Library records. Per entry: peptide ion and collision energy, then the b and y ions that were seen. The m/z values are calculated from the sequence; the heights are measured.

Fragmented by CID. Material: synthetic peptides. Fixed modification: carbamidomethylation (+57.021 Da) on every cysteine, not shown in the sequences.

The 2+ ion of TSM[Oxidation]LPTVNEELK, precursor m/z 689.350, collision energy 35
336.12: 12 b3
449.21: 18 b4
465.25: 2 y8^2+
518.28: 2 y4
546.26: 1 b5
595.31: 23 y10^2+
632.33: 10 y5
638.83: 4 y11^2+
647.31: 1 b6
731.39: 2 y6
746.38: 4 b7
832.44: 3 y7
929.49: 100 y8
1042.58: 17 y9
1118.50: 2 b10
1189.61: 2 y10
1231.59: 3 b11

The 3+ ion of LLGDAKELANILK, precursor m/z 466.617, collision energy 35
227.18: 6 b2
399.22: 2 b4
500.31: 10 y9^2+
558.36: 2 y5
586.34: 100 y11^2+
642.88: 8 y12^2+

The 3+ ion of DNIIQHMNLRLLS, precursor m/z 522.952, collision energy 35
219.13: 2 y2
230.08: 30 b2
244.66: 2 y4^2+
343.16: 18 b3
358.23: 2 y6^2+
361.19: 2 b6^2+
423.75: 3 y7^2+
426.71: 4 b7^2+
456.25: 18 b4
483.73: 7 b8^2+
488.32: 21 y4
492.28: 22 y8^2+
540.27: 3 b9^2+
556.31: 58 y9^2+
584.30: 3 b5
601.40: 5 y5
612.85: 100 y10^2+
618.32: 5 b10^2+
669.39: 62 y11^2+
674.86: 5 b11^2+
715.45: 4 y6
721.36: 2 b6
726.41: 2 y12^2+
731.40: 37 b12^2+
846.49: 2 y7

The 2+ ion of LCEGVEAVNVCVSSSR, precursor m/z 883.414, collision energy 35
262.15: 2 y2
274.12: 2 b2
349.18: 4 y3
403.16: 3 b3
436.22: 26 y4
460.19: 4 b4
535.28: 11 y5
559.25: 10 b5
604.29: 1 y11^2+
653.82: 2 y12^2+
688.30: 9 b6
695.31: 73 y6
746.86: 8 y14^2+
759.33: 18 b7
794.38: 24 y7
826.87: 9 y15^2+
858.40: 43 b8
908.43: 100 y8
972.45: 12 b9
1007.49: 39 y9
1071.51: 37 b10
1078.53: 50 y10
1207.57: 74 y11
1231.54: 10 b11
1306.64: 4 y12
1330.61: 20 b12
1363.66: 17 y13
1417.65: 6 b13
1492.71: 11 y14
1504.68: 1 b14
1591.71: 1 b15